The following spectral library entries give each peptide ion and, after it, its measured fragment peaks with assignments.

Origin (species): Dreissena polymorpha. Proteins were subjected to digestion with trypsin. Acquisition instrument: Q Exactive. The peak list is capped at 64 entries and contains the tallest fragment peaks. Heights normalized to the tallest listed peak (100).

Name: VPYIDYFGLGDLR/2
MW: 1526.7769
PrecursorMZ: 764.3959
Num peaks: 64
110.072 5
120.081 17 imm F
126.055 2
129.102 25
130.086 2
136.076 48 imm Y
147.113 4
159.092 2
169.134 29 a2
173.093 1
173.128 3
175.119 18 y1
185.165 2
197.129 41 b2
200.140 3
201.124 4 int(ID-CO)
202.082 3
215.139 3
229.118 2 int(ID)
233.129 58 int(PY-CO)
249.160 11 int(YI-CO)
261.123 62 int(PY)
271.176 5 y2-NH3
277.154 3 int(YI)
288.203 100 y2
298.183 2
304.165 1
306.160 2
342.178 2 b3-H2O
346.214 2
360.192 24 b3
374.207 16 int(PYI)
376.148 2
392.183 10 int(YID)
403.231 2 y3
443.227 2 y4-NH3
445.282 6 a4
460.250 7 y4
473.274 5 b4
483.186 3 int(DYFG)
489.235 25 int(PYID)
573.334 4 y5
588.303 7 b5
596.271 1
613.325 3 y6-NH3
624.307 6
630.357 30 y6
630.468 2
652.298 5 int(PYIDY)
714.867 6 y12^2+
723.373 2
777.425 37 y7
799.366 2 int(PYIDYF)
856.381 1
898.425 2
940.489 60 y8
985.575 3
1037.507 2 y9-H2O
1038.494 4 y9-NH3
1055.516 88 y9
1141.522 1
1168.600 61 y10
1331.662 45 y11
1428.713 7 y12
Confidence in the match: 99%

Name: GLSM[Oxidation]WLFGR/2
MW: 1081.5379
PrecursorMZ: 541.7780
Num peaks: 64
84.082 10
86.097 100 imm L/I
102.056 3
110.072 9
115.088 3
120.081 37 imm F
129.103 17
130.066 5
136.040 2
136.076 11
143.083 6
143.118 63 a2
153.067 6
154.050 14
158.094 6 y1-NH3
159.092 9 imm W
171.077 9
171.113 17 b2
175.119 21 y1
183.151 6
199.108 4
199.181 9
200.039 5
201.125 5 int(LS)
215.116 2 y2-NH3
217.065 3 int(SM[Oxidation]-H2O)
218.050 2
226.119 8
227.103 4
227.140 11
227.177 3
232.141 20 y2
235.076 15 int(SM[Oxidation])
240.135 12 b3-H2O
251.153 6
258.147 7 b3
272.178 5
304.963 7
357.158 2
362.187 7 y3-NH3
363.199 6
379.210 38 y3
381.210 5
387.171 3 b4-H2O
398.221 5
415.722 5
421.155 5 int(SM[Oxidation]W)
424.728 6
476.287 3
492.294 38 y4
509.781 6 precursor-CH4SO^2+
545.291 5
573.337 15
584.841 8
661.345 3 y5-NH3
678.374 67 y5
743.443 7
761.414 13 y6-CH4SO
813.479 6
814.479 7
825.410 6 y6
848.443 34 y7-CH4SO
912.444 7 y7
942.575 3
Confidence in the match: 99%